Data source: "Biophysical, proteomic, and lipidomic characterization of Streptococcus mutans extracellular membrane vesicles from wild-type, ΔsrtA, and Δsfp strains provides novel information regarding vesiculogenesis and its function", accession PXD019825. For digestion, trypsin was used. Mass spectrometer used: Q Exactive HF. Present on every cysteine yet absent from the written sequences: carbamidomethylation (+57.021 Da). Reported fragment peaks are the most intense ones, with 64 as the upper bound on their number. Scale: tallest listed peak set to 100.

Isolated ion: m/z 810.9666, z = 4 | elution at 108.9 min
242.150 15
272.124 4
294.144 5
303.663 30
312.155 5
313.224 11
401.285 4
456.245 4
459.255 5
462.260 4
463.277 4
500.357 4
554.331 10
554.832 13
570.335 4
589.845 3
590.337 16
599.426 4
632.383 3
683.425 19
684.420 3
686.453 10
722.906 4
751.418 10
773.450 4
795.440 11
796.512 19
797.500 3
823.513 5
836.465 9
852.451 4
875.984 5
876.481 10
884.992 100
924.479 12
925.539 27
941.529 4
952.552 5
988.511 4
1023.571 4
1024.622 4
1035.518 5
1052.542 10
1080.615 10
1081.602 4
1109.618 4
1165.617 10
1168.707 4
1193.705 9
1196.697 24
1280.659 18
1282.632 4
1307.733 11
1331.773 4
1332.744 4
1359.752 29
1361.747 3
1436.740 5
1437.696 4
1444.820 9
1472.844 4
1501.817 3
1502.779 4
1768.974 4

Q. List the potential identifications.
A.
1. VRLSNLIEVTAYIPGIGHNLQEHSVVLIR [0.90]

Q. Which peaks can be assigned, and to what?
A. y3 = 401.285, y4 = 500.357, y5 = 599.426, y6 = 686.453, y7 = 823.513, y8 = 952.552, y9 = 1080.615, y10 = 1193.705, y11 = 1307.733, y12 = 1444.820, y12^2 = 722.906, y13 = 1501.817, y13^2 = 751.418, y15^2 = 836.465, y16 = 1768.974, y16^2 = 884.992, y16^3 = 590.337, y17^2 = 941.529, b5 = 570.335, b6 = 683.425, b7 = 796.512, b8 = 925.539, b8^2 = 463.277, b9 = 1024.622, b11 = 1196.697, b12 = 1359.752, b13 = 1472.844, b23^3 = 852.451, y16-H2O^2 = 875.984, y16-NH3^2 = 876.481, b10-H2O^2 = 554.331, b10-NH3^2 = 554.832, b11-H2O^2 = 589.845, a11 = 1168.707, a12 = 1331.773, int(LQ) = 242.150